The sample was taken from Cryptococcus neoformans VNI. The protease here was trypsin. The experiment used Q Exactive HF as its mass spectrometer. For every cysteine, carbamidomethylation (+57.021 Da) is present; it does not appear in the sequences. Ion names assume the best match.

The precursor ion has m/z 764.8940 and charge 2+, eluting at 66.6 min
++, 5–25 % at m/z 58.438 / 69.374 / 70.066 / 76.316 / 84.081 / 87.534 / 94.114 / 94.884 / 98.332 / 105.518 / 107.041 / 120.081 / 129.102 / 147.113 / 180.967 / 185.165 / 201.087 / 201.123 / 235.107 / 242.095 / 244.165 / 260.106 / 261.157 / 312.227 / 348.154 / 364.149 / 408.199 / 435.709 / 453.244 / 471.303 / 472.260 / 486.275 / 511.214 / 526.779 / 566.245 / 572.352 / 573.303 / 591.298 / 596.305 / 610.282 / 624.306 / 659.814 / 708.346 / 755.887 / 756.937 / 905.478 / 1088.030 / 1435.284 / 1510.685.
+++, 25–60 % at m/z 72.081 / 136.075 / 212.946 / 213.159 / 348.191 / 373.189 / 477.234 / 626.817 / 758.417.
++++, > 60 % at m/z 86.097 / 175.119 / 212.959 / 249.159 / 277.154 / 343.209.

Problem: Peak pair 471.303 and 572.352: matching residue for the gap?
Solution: Observed 101.049, residue mass 101.048, matched to threonine (T).

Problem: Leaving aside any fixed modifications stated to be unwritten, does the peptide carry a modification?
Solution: Nope.

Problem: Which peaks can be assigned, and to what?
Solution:
175.119 → y(1)+
343.209 → y(3)+
471.303 → y(4)+
572.352 → y(5)+
758.417 → y(7)+
905.478 → y(8)+
453.244 → y(8)++
526.779 → y(9)++
591.298 → y(10)++
626.817 → y(11)++
708.346 → y(12)++
277.154 → b(2)+
348.191 → b(3)+
477.234 → b(4)+
624.306 → b(5)+
249.159 → a(2)+
596.305 → a(5)+
755.887 → prec-H2O++
201.087 → internal AE
235.107 → internal YA
348.154 → internal AEF
364.149 → internal YAE
511.214 → internal YAEF
70.066 → imm(P)
84.081 → imm(K-NH3)
86.097 → imm(L/I)
120.081 → imm(F)
136.075 → imm(Y)

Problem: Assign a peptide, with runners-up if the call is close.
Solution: IYAEFFGETKPAR
Reliability: 99%
Alternative assignments: nothing close

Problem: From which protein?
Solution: Endoribonuclease L-PSP (CNAG_04066, J9VJH1), residues 117 to 129.

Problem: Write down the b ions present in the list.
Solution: b2, b3, b4 and b5.